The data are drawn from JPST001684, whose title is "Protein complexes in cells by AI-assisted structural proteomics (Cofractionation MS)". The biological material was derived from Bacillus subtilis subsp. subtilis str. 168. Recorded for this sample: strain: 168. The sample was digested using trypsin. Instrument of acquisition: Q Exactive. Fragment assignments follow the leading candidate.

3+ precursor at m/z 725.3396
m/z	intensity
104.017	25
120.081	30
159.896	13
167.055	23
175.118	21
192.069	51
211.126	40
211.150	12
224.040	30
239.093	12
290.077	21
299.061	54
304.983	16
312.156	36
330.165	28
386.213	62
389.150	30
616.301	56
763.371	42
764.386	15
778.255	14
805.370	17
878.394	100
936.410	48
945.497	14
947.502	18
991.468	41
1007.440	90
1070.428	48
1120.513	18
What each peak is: imm. F at 120.081 | y1 at 175.118 | y3 at 386.213 | y5 at 616.301 | y6 at 763.371 | y7 at 878.394 | y8 at 991.468 | b10 at 1070.428
Best candidate: ETDVHTTDGNILDFTEPNR
Confidence: 0.90
Modified residues: none
Molecular formula: C91H140N26O36
Calculated mass: 2172.9924 Da
Backbone bonds with an ion: 7 of 18
Source protein: Uncharacterized protein YjcH (yjcH, O31630)
Position in protein: 183-201
Order not fixed by the main ion series: E1-N10, T15-E16, P17-N18